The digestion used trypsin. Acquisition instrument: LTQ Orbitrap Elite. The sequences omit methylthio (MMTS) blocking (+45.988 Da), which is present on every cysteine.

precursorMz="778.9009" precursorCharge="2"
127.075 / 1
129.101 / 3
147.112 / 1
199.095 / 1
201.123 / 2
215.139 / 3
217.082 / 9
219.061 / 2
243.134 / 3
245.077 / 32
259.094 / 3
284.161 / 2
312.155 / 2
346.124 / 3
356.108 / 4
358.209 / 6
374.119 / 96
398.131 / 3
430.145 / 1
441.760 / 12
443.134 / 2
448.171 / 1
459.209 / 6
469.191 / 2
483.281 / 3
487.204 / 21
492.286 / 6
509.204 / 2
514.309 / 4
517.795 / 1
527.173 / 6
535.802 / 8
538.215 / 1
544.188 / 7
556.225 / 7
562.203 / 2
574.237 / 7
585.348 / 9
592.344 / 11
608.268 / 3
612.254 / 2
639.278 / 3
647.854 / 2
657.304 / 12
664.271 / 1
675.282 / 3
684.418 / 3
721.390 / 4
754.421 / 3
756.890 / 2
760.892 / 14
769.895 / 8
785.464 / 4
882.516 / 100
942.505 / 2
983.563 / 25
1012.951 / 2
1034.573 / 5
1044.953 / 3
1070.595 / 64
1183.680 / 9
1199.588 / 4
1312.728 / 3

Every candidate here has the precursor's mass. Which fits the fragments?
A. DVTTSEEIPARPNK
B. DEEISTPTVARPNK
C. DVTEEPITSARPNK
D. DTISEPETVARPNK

Option B.

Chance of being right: 99%
Peak annotations: 129.101 y1-H2O, 147.112 y1, 201.123 int. IS, 215.139 int. EI-CO, 217.082 a2, 243.134 int. EI, 245.077 b2, 259.094 int. EE, 346.124 a3, 356.108 b3-H2O, 358.209 y3, 374.119 b3, 441.760 y8^2, 459.209 a4, 469.191 b4-H2O, 483.281 y9-H2O^2, 487.204 b4, 492.286 y9^2, 514.309 y4, 535.802 y10^2, 556.225 b5-H2O, 574.237 b5, 585.348 y5, 592.344 y11^2, 647.854 y12-H2O^2, 675.282 b6, 684.418 y6, 721.390 y13^2, 769.895 parent-H2O^2, 785.464 y7, 882.516 y8, 983.563 y9, 1070.595 y10, 1183.680 y11, 1199.588 b11, 1312.728 y12